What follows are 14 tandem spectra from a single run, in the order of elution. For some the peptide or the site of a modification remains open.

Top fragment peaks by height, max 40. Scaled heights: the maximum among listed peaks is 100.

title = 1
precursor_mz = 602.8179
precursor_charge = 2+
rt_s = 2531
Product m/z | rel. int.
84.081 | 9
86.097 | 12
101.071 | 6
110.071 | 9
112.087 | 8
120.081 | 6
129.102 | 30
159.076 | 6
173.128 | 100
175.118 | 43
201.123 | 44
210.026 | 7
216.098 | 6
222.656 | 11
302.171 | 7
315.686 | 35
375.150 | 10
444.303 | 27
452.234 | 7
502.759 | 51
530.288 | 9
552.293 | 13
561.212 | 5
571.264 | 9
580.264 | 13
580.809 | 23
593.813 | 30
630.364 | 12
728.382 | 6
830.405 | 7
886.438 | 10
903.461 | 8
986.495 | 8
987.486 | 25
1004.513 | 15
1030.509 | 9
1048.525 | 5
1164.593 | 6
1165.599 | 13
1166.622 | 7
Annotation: 175.12 [y1 +R], 444.30 [y3 +LR], 630.36 [y5 +AD], 315.69 [y5++], 903.46 [y8 +GTD], 452.23 [y8++], 1004.51 [y9 +T], 502.76 [y9++], 552.29 [y10++ +V], 201.12 [b2 +TV], 302.17 [b3 +T], 1030.51 [b10], 886.44 [y8-NH3], 986.50 [y9-H2O], 987.49 [y9-NH3], 173.13 [a2], 593.81 [p-H2O++], 159.08 [internal TG], 375.15 [internal TGTD], 86.10 [immonium L/I], 112.09 [immonium R-NH3]
Top candidate: TVTGTDADLRR [99%]
Calculated mass: 1203.6208 Da
Error: +0.4 ppm
Backbone bonds with an ion: 6 of 10
Measured neutral mass: 1203.621 Da

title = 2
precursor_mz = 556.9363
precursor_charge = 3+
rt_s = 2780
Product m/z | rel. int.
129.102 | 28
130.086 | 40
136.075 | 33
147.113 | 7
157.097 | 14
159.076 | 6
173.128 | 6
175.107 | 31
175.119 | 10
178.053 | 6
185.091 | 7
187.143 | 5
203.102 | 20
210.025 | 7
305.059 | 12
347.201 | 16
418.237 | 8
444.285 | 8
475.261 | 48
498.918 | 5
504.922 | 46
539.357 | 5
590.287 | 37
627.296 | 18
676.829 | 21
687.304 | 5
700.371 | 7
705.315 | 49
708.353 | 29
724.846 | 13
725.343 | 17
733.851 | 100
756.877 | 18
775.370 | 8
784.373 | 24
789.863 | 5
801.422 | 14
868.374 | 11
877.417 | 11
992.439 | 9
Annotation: 175.12 [y1 +R], 347.20 [y3 +AT], 418.24 [y4 +A], 475.26 [y5 +G], 590.29 [y6 +D], 705.32 [y7 +D], 868.37 [y8 +Y], 627.30 [y11++ +RQT], 676.83 [y12++ +V], 733.85 [y13++ +N], 784.37 [y14++ +T], 203.10 [b2 +TT], 700.37 [b6], 801.42 [b7 +T], 687.30 [y7-H2O], 724.85 [y13-H2O++], 725.34 [y13-NH3++], 775.37 [y14-H2O++], 185.09 [b2-H2O], 175.11 [a2], 136.08 [immonium Y]
Top candidate: TTNVRQTYDDGAATR [99%]
Calculated mass: 1667.7863 Da
Error: +0.4 ppm
Backbone bonds with an ion: 12 of 14
Protein match: Zinc finger CCCH domain-containing protein 14 (ZC3H14, Q6PJT7)
Measured neutral mass: 1667.787 Da

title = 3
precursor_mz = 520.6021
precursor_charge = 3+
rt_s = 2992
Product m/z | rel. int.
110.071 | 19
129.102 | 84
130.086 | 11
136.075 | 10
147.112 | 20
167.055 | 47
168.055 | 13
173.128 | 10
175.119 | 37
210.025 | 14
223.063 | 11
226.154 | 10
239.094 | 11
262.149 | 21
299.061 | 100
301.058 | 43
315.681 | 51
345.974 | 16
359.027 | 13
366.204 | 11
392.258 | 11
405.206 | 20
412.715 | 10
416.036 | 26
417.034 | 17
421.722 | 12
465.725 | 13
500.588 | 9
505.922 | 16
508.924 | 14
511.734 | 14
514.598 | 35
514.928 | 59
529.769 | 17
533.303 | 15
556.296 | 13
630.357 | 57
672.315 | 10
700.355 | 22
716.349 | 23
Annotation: 175.12 [y1 +R], 405.21 [y3 +TE], 533.30 [y4 +K], 630.36 [y5 +P], 315.68 [y5++], 366.20 [y6++ +T], 716.35 [y11++], 700.36 [b5], 465.73 [b7++ +ET], 421.72 [y7-H2O++], 514.60 [p-H2O+++], 514.93 [p-NH3+++]
Top candidate: KNRWDETPKTER [99%]
Calculated mass: 1558.7852 Da
Error: -0.5 ppm
Backbone bonds with an ion: 7 of 11
Measured neutral mass: 1558.784 Da

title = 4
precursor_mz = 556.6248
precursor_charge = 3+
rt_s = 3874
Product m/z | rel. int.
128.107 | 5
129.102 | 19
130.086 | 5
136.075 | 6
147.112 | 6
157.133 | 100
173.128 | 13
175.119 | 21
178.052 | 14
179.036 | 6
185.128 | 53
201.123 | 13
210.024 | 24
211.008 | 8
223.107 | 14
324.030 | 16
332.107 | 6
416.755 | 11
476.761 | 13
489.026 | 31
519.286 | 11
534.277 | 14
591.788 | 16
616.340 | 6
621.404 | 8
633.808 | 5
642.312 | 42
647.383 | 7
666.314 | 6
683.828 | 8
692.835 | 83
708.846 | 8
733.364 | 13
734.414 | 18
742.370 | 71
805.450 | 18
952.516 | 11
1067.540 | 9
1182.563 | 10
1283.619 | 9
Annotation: 175.12 [y1 +R], 519.29 [y4 +TKD], 647.38 [y5 +K], 734.41 [y6 +S], 805.45 [y7 +A], 952.52 [y8 +F], 476.76 [y8++], 1067.54 [y9 +D], 534.28 [y9++], 1182.56 [y10 +D], 591.79 [y10++], 1283.62 [y11 +T], 642.31 [y11++], 692.84 [y12++ +T], 742.37 [y13++ +V], 185.13 [b2 +AI], 683.83 [y12-H2O++], 733.36 [y13-H2O++], 157.13 [a2], 173.13 [internal VT-CO], 201.12 [internal VT], 332.11 [internal TDD]
Top candidate: AIVTTDDFASKTKDR [99%]
Calculated mass: 1666.8526 Da
Error: -0.0 ppm
Backbone bonds with an ion: 11 of 14
Measured neutral mass: 1666.853 Da

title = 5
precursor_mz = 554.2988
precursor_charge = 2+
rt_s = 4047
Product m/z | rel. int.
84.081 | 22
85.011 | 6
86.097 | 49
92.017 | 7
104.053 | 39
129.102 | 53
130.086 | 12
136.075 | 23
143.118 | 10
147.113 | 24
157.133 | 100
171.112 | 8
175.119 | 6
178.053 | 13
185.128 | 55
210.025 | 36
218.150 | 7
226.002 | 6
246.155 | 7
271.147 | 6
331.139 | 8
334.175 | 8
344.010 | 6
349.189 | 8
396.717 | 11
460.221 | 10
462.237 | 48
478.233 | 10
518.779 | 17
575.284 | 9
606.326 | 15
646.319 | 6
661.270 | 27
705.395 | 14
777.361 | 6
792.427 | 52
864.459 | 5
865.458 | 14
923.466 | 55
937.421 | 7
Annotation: 147.11 [y1 +K], 218.15 [y2 +A], 349.19 [y3 +M], 478.23 [y4 +E], 606.33 [y5 +K], 705.40 [y6 +V], 792.43 [y7 +S], 396.72 [y7++], 923.47 [y8 +M], 462.24 [y8++], 518.78 [y9++ +L], 185.13 [b2 +AL], 129.10 [y1-H2O], 130.09 [y1-NH3], 460.22 [y4-H2O], 157.13 [a2], 84.08 [immonium K-NH3], 86.10 [immonium L/I], 104.05 [immonium M]
Top candidate: ALMSVKEMAK [99%]
Calculated mass: 1106.5828 Da
Error: +0.2 ppm
Backbone bonds with an ion: 9 of 9
Measured neutral mass: 1106.583 Da

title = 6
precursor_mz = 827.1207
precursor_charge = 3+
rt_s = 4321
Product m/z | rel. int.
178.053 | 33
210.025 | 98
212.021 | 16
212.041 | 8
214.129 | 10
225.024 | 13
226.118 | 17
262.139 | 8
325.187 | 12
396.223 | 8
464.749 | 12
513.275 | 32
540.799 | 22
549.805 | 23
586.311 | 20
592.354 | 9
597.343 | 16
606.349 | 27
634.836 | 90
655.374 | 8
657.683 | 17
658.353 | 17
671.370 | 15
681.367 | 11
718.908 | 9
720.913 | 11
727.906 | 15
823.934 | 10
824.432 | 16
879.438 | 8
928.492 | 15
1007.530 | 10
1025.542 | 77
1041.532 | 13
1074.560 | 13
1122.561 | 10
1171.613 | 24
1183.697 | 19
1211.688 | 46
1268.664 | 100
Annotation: 262.14 [y2 +DK], 1074.56 [y9], 1171.61 [y10 +P], 586.31 [y10++], 1268.66 [y11 +P], 634.84 [y11++], 214.13 [b2 +GR], 549.81 [b10++], 1211.69 [b11 +I], 606.35 [b11++], 928.49 [y16-NH3++], 540.80 [b10-H2O++], 597.34 [b11-H2O++], 1183.70 [a11], 226.12 [internal PQ], 325.19 [internal PQV], 396.22 [internal APQV]
Top candidate: GRPKAPQVYTIPPPKEQMAKDK [90%]
Calculated mass: 2478.3417 Da
Error: -0.6 ppm
Backbone bonds with an ion: 6 of 21
Measured neutral mass: 2478.340 Da

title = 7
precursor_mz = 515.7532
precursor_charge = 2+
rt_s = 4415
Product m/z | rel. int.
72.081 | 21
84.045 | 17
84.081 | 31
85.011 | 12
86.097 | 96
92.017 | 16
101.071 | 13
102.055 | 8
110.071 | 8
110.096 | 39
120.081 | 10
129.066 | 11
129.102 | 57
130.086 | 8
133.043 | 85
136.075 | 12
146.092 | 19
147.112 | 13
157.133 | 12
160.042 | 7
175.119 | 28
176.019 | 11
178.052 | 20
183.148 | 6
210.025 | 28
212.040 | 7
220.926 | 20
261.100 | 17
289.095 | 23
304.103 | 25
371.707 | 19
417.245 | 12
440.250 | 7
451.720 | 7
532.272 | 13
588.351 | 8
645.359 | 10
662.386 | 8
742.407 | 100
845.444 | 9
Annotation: 175.12 [y1 +R], 417.25 [y3 +LE], 532.27 [y4 +D], 645.36 [y5 +L], 742.41 [y6 +P], 371.71 [y6++], 451.72 [y7++ +C(+57.02)], 129.07 [b2 +AG], 289.10 [b3 +C(+57.02)], 101.07 [a2], 261.10 [a3], 84.05 [immonium E-H2O], 86.10 [immonium L/I], 102.06 [immonium E], 133.04 [immonium C(cam)]
Top candidate: AGC(+57.02)PLDLER [99%]
Calculated mass: 1029.4913 Da
Error: +0.5 ppm
Backbone bonds with an ion: 6 of 8
Protein match: Bifunctional 3'-5' exonuclease/ATP-dependent helicase WRN (WRN, Q14191)
Measured neutral mass: 1029.492 Da

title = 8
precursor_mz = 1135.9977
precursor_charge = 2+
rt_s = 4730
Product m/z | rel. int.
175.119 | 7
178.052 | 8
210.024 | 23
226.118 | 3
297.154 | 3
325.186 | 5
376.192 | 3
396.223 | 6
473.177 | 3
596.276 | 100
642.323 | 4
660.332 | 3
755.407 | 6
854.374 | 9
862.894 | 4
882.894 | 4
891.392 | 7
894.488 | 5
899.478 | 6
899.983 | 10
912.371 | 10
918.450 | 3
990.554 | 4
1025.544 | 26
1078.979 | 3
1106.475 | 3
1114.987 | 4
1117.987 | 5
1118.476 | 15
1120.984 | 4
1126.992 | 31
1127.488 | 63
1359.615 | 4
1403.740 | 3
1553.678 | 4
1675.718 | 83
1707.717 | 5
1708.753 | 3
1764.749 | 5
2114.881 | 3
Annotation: 175.12 [y1 +R], 376.19 [y4 +GSG], 596.28 [y6 +GY], 912.37 [y10], 862.89 [y18++], 891.39 [y19++ +G], 1078.98 [y23++], 1359.62 [b15], 1675.72 [b19], 1553.68 [y16-NH3], 854.37 [y18-NH3++], 1764.75 [y19-NH3], 882.89 [y19-NH3++], 473.18 [b6-NH3], 1126.99 [p-H2O++], 1127.49 [p-NH3++]
Top candidate: GGGGNFGPGPGSNFRGGSDGYGSGR [90%]
Calculated mass: 2269.9849 Da
Error: -1.8 ppm
Backbone bonds with an ion: 7 of 24
Measured neutral mass: 2269.981 Da

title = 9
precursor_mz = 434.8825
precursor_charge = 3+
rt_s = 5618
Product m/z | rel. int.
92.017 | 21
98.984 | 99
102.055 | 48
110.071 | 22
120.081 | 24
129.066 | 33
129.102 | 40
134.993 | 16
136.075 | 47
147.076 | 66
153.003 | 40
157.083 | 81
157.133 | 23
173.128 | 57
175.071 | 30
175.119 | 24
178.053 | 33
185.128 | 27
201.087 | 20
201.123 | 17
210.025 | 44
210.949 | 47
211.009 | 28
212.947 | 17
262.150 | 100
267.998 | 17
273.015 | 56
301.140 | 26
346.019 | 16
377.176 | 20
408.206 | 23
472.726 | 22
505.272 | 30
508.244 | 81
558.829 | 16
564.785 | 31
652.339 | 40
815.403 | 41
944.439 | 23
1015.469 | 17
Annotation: 175.12 [y1 +R], 262.15 [y2 +S], 377.18 [y3 +D], 505.27 [y4 +K], 652.34 [y5 +F], 815.40 [y6 +Y], 408.21 [y6++], 944.44 [y7 +E], 472.73 [y7++], 508.24 [y8++ +A], 564.79 [y9++ +L], 175.07 [b2 +SS], 147.08 [a2], 157.13 [internal LA-CO], 173.13 [internal SL-CO], 185.13 [internal LA], 201.09 [internal AE], 201.12 [internal SL], 102.06 [immonium E], 120.08 [immonium F], 136.08 [immonium Y]
Top candidate: SSLAEYFKDSR [99%]
Calculated mass: 1301.6252 Da
Error: +0.4 ppm
Backbone bonds with an ion: 9 of 10
Protein match: Nuclear RNA export factor 1 (NXF1, Q9UBU9)
Measured neutral mass: 1301.626 Da

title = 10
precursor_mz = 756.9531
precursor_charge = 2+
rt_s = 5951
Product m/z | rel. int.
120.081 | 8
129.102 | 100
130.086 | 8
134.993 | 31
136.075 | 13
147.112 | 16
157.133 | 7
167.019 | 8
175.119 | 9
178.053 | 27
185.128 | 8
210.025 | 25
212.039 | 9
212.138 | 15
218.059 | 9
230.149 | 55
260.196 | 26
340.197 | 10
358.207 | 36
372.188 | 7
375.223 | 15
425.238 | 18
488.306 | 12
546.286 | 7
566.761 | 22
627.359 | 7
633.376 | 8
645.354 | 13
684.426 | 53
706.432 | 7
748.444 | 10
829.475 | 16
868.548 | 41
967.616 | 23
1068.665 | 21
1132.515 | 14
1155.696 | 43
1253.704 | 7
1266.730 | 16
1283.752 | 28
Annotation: 147.11 [y1 +K], 260.20 [y2 +L], 375.22 [y3 +D], 488.31 [y4 +I], 684.43 [y6 +PV], 868.55 [y8 +LA], 967.62 [y9 +V], 1068.67 [y10 +T], 1155.70 [y11 +S], 1283.75 [y12 +Q], 706.43 [y13++ +K], 230.15 [b2 +TK], 358.21 [b3 +Q], 546.29 [b5 +ST], 645.35 [b6 +V], 829.48 [b8 +LA], 1253.70 [b12], 627.36 [b12++], 129.10 [y1-H2O], 130.09 [y1-NH3], 1266.73 [y12-NH3], 633.38 [y12-H2O++], 212.14 [b2-H2O], 340.20 [b3-H2O], 748.44 [p-NH3++], 157.13 [internal LA-CO], 185.13 [internal LA], 425.24 [internal PVID]
Top candidate: TKQSTVLAPVIDLK [99%]
Calculated mass: 1511.8923 Da
Error: -0.4 ppm
Backbone bonds with an ion: 11 of 13
Measured neutral mass: 1511.892 Da

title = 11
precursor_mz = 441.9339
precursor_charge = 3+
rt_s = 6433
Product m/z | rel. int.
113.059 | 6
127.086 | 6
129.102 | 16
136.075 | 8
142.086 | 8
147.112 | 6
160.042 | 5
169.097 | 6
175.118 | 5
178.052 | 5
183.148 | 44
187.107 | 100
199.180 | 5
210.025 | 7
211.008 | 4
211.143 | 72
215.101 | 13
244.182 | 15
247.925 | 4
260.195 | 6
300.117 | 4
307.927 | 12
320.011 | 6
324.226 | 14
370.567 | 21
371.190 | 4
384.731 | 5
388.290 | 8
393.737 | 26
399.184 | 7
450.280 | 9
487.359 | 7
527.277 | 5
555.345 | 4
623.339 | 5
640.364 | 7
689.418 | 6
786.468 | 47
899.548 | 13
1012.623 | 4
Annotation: 147.11 [y1 +K], 260.20 [y2 +L], 388.29 [y3 +K], 487.36 [y4 +V], 244.18 [y4++], 689.42 [y6 +SD], 786.47 [y7 +P], 393.74 [y7++], 899.55 [y8 +L], 450.28 [y8++], 555.35 [y10++ +PL], 370.57 [y10+++], 215.10 [b2 +DV], 129.10 [y1-H2O], 384.73 [y7-H2O++], 187.11 [a2], 183.15 [internal PL-CO], 211.14 [internal PL], 300.12 [internal PSD], 324.23 [internal PLL], 399.18 [internal PSDV], 527.28 [internal PSDVK], 623.34 [internal PLLPSD], 640.36 [internal PSDVKL]
Top candidate: DVPLLPSDVKLK [99%]
Calculated mass: 1322.7810 Da
Error: -0.8 ppm
Backbone bonds with an ion: 8 of 11
Protein match: Helicase MOV-10 (MOV10, Q9HCE1)
Measured neutral mass: 1322.780 Da

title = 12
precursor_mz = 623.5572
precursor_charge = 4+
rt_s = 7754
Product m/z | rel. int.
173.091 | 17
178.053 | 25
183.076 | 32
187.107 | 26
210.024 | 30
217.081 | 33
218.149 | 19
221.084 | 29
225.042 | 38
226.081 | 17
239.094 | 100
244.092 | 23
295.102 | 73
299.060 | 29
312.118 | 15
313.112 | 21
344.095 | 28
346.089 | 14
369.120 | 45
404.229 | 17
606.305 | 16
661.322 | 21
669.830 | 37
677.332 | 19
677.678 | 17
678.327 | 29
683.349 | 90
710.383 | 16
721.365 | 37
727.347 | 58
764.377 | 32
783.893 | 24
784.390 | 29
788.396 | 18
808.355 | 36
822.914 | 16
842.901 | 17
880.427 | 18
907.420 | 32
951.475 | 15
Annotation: 218.15 [y2 +AK], 404.23 [y3 +W], 669.83 [y10++], 727.35 [y11++ +D], 783.89 [y12++ +L], 683.35 [y16+++], 721.37 [y17+++ +N], 764.38 [y18+++ +E], 661.32 [y10-NH3++], 183.08 [b2-H2O], 312.12 [b3-H2O], 808.36 [b7-H2O], 907.42 [b8-H2O], 173.09 [a2], 710.38 [internal PREVLD], 784.39 [y12++ 13C]
Top candidate: EAENPREVLDQVC(+57.02)YRVEWAK [90%]
Calculated mass: 2490.1962 Da
Error: +1.4 ppm
Backbone bonds with an ion: 8 of 19
Measured neutral mass: 2490.200 Da

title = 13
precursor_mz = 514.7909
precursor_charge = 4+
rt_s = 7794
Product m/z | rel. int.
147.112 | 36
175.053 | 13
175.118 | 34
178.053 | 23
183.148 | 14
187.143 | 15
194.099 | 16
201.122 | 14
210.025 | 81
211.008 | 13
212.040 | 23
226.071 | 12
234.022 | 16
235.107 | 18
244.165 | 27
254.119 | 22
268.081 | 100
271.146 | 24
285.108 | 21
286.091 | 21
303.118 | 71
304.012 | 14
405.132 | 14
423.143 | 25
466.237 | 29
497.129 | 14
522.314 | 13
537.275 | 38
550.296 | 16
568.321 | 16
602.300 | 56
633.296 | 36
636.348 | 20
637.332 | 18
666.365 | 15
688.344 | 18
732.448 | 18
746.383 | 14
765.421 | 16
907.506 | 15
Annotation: 175.12 [y1 +R]
Top candidate: RTKLDDLALLEDLEKQR [60%]
Measured neutral mass: 2055.134 Da

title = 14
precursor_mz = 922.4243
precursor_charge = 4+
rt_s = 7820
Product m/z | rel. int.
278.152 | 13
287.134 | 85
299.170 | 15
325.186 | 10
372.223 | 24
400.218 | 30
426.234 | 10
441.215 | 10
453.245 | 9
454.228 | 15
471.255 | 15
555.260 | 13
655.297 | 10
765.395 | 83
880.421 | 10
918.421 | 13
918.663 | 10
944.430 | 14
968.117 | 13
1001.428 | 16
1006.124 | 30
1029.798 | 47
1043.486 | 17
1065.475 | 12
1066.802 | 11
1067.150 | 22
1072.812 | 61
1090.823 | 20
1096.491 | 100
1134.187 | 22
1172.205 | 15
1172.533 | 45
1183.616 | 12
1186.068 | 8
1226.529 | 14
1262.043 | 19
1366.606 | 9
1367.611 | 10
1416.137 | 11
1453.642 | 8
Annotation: 278.15 [y2 +MK], 441.22 [y3 +Y], 555.26 [y4 +N], 765.40 [y6 +PI], 880.42 [y7 +D], 1043.49 [y8 +Y], 1172.53 [y9 +E], 655.30 [y10++ +H], 1366.61 [y11 +G], 1453.64 [y12 +S], 1001.43 [y17++], 1065.48 [y18++ +K], 1186.07 [y20++ +KI], 1416.14 [y24++], 944.43 [y24+++], 1006.12 [y26+++ +NA], 1029.80 [y27+++ +A], 1072.81 [y28+++ +E], 1096.49 [y29+++ +A], 1134.19 [y30+++ +L], 1172.21 [y31+++ +N], 287.13 [b3 +TAN], 400.22 [b4 +L], 471.26 [b5 +A], 453.25 [b5-H2O], 454.23 [b5-NH3], 372.22 [a4], 299.17 [internal ANL], 325.19 [internal PIN], 1367.61 [y11 13C]
Top candidate: TANLAEANASEEDKIKAMMSQSGHEYDPINYMK [99%]
Calculated mass: 3685.6698 Da
Error: -0.5 ppm
Backbone bonds with an ion: 20 of 32
Measured neutral mass: 3685.668 Da

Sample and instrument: Species in the dataset: Homo sapiens and Mus musculus. The protease used was trypsin. Acquisition instrument: Q Exactive.